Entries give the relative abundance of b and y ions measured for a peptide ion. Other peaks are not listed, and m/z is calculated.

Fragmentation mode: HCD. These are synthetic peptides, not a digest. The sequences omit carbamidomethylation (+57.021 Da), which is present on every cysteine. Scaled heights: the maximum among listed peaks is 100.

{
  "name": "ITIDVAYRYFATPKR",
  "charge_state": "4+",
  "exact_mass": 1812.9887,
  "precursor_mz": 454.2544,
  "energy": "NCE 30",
  "mz": [175.119, 200.637, 215.139, 400.267, 457.923, 496.265, 501.314, 519.796, 533.960, 567.642, 572.352, 601.327, 636.846, 686.380, 743.894, 800.436],
  "intensity": [6, 2, 17, 5, 4, 4, 2, 2, 8, 3, 3, 10, 33, 31, 100, 3],
  "label": ["y1", "y3²⁺", "b2", "y3", "y11³⁺", "y12³⁺", "y4", "y8²⁺", "y13³⁺", "y14³⁺", "y5", "y9²⁺", "y10²⁺", "y11²⁺", "y12²⁺", "y13²⁺"]
}

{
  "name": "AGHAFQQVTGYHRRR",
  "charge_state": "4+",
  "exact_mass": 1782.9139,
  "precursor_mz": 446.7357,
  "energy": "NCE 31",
  "mz": [129.066, 175.119, 266.125, 306.648, 315.842, 337.162, 348.865, 370.677, 394.225, 422.736, 473.260, 484.230, 522.794, 586.823, 612.289, 740.347],
  "intensity": [2, 22, 11, 13, 6, 12, 2, 5, 2, 21, 100, 14, 36, 15, 15, 9],
  "label": ["b2", "y1", "b3", "b6²⁺", "y7³⁺", "b4", "y8³⁺", "b7²⁺", "y5²⁺", "y6²⁺", "y7²⁺", "b5", "y8²⁺", "y9²⁺", "b6", "b7"]
}

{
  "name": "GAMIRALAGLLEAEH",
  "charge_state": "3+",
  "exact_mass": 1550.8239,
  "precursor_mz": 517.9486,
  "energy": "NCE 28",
  "mz": [129.066, 156.077, 260.106, 285.119, 299.645, 300.668, 356.156, 357.210, 373.190, 384.698, 392.729, 420.217, 421.239, 477.781, 485.199, 512.277, 529.292, 590.328, 598.283, 600.329, 646.870, 711.367, 712.390, 713.413, 768.389, 784.450, 839.426, 841.471, 954.555, 1067.639],
  "intensity": [13, 47, 3, 10, 31, 2, 27, 5, 1, 2, 4, 3, 10, 8, 74, 5, 7, 12, 100, 14, 39, 8, 70, 39, 30, 24, 19, 73, 52, 2],
  "label": ["b2", "y1", "b3", "y2", "y5²⁺", "b6²⁺", "y3", "b7²⁺", "b4", "y7²⁺", "b8²⁺", "y8²⁺", "b9²⁺", "b10²⁺", "y4", "y10²⁺", "b5", "y11²⁺", "y5", "b6", "y12²⁺", "y6", "y13²⁺", "b7", "y7", "b8", "y8", "b9", "b10", "b11"]
}

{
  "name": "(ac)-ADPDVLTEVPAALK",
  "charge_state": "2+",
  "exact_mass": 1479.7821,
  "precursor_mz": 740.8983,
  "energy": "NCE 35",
  "mz": [147.113, 229.082, 260.197, 326.135, 331.234, 402.271, 441.162, 499.324, 540.230, 598.392, 626.861, 653.314, 727.435, 828.483, 941.567, 1040.635, 1155.662, 1252.715],
  "intensity": [9, 8, 11, 3, 10, 3, 45, 100, 25, 22, 4, 4, 17, 49, 42, 7, 5, 2],
  "label": ["y1", "b2", "y2", "b3", "y3", "y4", "b4", "y5", "b5", "y6", "y12²⁺", "b6", "y7", "y8", "y9", "y10", "y11", "y12"]
}

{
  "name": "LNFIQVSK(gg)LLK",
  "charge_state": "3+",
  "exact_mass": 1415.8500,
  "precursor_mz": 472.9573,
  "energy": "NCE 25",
  "mz": [147.113, 228.134, 260.197, 308.213, 351.729, 373.281, 375.203, 401.263, 465.293, 488.287, 521.835, 595.369, 615.419, 616.345, 652.390, 702.451, 715.414, 801.519, 929.578, 1042.662, 1157.668],
  "intensity": [30, 62, 20, 3, 14, 15, 46, 12, 20, 28, 29, 69, 31, 23, 53, 100, 8, 67, 54, 15, 4],
  "label": ["y1", "b2", "y2", "y4²⁺", "y5²⁺", "y3", "b3", "y6²⁺", "y7²⁺", "b4", "y8²⁺", "y9²⁺", "y4", "b5", "y10²⁺", "y5", "b6", "y6", "y7", "y8", "b9"]
}

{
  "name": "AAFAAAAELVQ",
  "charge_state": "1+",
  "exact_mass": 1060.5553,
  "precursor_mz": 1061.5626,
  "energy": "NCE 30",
  "mz": [147.076, 246.145, 290.150, 361.187, 432.224, 503.261, 574.298, 703.341, 816.425],
  "intensity": [16, 21, 35, 55, 87, 100, 61, 87, 26],
  "label": ["y1", "y2", "b3", "b4", "b5", "b6", "b7", "b8", "b9"]
}

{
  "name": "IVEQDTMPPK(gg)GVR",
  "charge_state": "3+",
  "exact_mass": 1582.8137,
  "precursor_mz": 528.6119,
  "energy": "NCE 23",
  "mz": [175.119, 213.160, 331.209, 335.703, 342.202, 384.230, 449.750, 470.261, 573.347, 585.288, 621.817, 670.399, 686.336, 735.872, 767.452, 817.376, 898.493, 1114.567, 1242.626],
  "intensity": [7, 21, 4, 2, 2, 100, 3, 4, 3, 3, 4, 13, 64, 18, 64, 9, 5, 6, 2],
  "label": ["y1", "b2", "y3", "y5²⁺", "b3", "y6²⁺", "y7²⁺", "b4", "y4", "b5", "y10²⁺", "y5", "b6", "y12²⁺", "y6", "b7", "y7", "y9", "y10"]
}

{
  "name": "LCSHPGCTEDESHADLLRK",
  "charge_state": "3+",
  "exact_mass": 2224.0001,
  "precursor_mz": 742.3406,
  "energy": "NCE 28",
  "mz": [274.122, 426.756, 470.272, 498.213, 529.382, 534.793, 592.307, 644.409, 715.446, 755.788, 791.306, 815.878, 848.820, 852.505, 864.404, 932.934, 976.450, 1157.435],
  "intensity": [9, 9, 14, 27, 9, 14, 5, 14, 18, 5, 9, 9, 9, 5, 100, 9, 27, 5],
  "label": ["b2", "y7²⁺", "y8²⁺", "b4", "y4", "y9²⁺", "y10²⁺", "y5", "y6", "b13²⁺", "b14²⁺", "y14²⁺", "b15²⁺", "y7", "y15²⁺", "y16²⁺", "y17²⁺", "b10"]
}